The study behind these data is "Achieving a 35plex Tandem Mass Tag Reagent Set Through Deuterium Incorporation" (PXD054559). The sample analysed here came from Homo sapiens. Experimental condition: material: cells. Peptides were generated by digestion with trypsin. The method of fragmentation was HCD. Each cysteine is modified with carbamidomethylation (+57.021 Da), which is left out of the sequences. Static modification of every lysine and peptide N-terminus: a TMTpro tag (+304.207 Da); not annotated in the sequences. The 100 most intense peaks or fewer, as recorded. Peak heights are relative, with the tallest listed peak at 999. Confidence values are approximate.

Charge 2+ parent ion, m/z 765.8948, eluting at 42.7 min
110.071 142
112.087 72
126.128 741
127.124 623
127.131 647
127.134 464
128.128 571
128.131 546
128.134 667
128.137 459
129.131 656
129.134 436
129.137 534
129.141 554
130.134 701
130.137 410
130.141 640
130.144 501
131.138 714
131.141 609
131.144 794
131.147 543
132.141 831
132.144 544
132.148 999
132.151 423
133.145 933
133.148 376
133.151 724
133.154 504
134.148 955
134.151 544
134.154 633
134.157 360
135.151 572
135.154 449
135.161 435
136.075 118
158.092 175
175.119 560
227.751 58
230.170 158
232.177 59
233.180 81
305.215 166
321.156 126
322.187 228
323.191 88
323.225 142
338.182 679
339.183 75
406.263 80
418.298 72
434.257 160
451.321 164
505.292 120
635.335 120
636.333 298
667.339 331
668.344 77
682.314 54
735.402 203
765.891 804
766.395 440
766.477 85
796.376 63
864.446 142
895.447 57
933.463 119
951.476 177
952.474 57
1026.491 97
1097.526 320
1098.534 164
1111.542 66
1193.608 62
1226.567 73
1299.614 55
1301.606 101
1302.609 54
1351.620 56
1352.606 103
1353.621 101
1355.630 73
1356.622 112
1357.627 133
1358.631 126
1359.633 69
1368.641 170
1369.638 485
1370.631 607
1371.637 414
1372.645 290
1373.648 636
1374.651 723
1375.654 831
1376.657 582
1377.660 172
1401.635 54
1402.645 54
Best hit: EAMVESIEYR
Posterior probability: 0.99
Molecular formula: C60[13C]7H108N14[15N]2O22S
Theoretical neutral mass: 1529.7720 Da
Precursor error: +2.0 ppm
Bonds covered: 8 of 9
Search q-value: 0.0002
Protein match: Cytosolic phospholipase A2 (PLA2G4A, P47712)
Taxon: Homo sapiens
Observed mass: 1529.775 Da
Residues the ladder does not order: I7-E8
Annotation:
* 112.09 = immonium R-17
* 126.13 = tag reporter
* 127.12 = tag reporter
* 127.13 = tag reporter
* 127.13 = tag reporter
* 128.13 = tag reporter
* 128.13 = tag reporter
* 128.13 = tag reporter
* 128.14 = tag reporter
* 129.13 = tag reporter
* 129.13 = tag reporter
* 129.14 = tag reporter
* 129.14 = tag reporter
* 130.13 = tag reporter
* 130.14 = tag reporter
* 130.14 = tag reporter
* 130.14 = tag reporter
* 131.14 = tag reporter
* 131.14 = tag reporter
* 131.14 = tag reporter
* 131.15 = tag reporter
* 132.14 = tag reporter
* 132.14 = tag reporter
* 132.15 = tag reporter
* 132.15 = tag reporter
* 133.15 = tag reporter
* 133.15 = tag reporter
* 133.15 = tag reporter
* 133.15 = tag reporter
* 134.15 = tag reporter
* 134.15 = tag reporter
* 134.15 = tag reporter
* 134.16 = tag reporter
* 135.15 = tag reporter
* 135.15 = tag reporter
* 135.16 = tag reporter
* 136.08 = immonium Y
* 158.09 = y1-17
* 175.12 = y1
* 305.22 = tag ion
* 321.16 = y2-17
* 338.18 = y2
* 339.18 = y2+i
* 406.26 = a1
* 434.26 = b1
* 505.29 = b2
* 636.33 = b3
* 667.34 = y5
* 668.34 = y5+i
* 735.40 = b4
* 765.89 = precursor(2+)
* 766.40 = precursor(2+)+i
* 796.38 = y6
* 864.45 = b5
* 895.45 = y7
* 933.46 = b6-18
* 951.48 = b6
* 952.47 = b6+i
* 1026.49 = y8
* 1097.53 = y9
* 1098.53 = y9+i
* 1193.61 = b8